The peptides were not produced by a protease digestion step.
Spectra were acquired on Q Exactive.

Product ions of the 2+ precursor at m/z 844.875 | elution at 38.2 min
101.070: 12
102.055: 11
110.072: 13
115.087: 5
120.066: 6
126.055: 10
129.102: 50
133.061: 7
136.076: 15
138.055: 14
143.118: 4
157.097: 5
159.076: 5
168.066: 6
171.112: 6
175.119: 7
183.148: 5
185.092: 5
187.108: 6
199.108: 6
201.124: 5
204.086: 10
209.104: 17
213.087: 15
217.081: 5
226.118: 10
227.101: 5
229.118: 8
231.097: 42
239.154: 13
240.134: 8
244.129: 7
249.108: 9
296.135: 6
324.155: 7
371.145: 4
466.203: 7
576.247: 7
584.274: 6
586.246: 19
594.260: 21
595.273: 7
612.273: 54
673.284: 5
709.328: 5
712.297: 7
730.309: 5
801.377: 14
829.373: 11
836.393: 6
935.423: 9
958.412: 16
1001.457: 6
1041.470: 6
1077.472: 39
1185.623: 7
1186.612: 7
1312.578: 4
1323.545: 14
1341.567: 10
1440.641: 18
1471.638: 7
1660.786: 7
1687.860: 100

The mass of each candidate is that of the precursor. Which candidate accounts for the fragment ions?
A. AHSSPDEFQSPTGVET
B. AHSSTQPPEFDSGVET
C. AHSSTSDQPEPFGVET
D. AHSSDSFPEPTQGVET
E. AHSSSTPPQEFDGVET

B.

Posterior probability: 99%
Interpreted peaks: Q immonium = 101.07, y1-H2O = 102.06, H immonium = 110.07, y1 = 120.07, b2 = 209.10, internal SGV-H2O = 226.12, y2-H2O = 231.10, internal SGV = 244.13, y2 = 249.11, b3 = 296.14, internal PPE = 324.16, b5-H2O = 466.20, b6-H2O = 594.26, b6 = 612.27, internal PPEFDS = 673.28, b7 = 709.33, b9 = 935.42, y10 = 1077.47, b13-H2O = 1323.55, b13 = 1341.57, b14 = 1440.64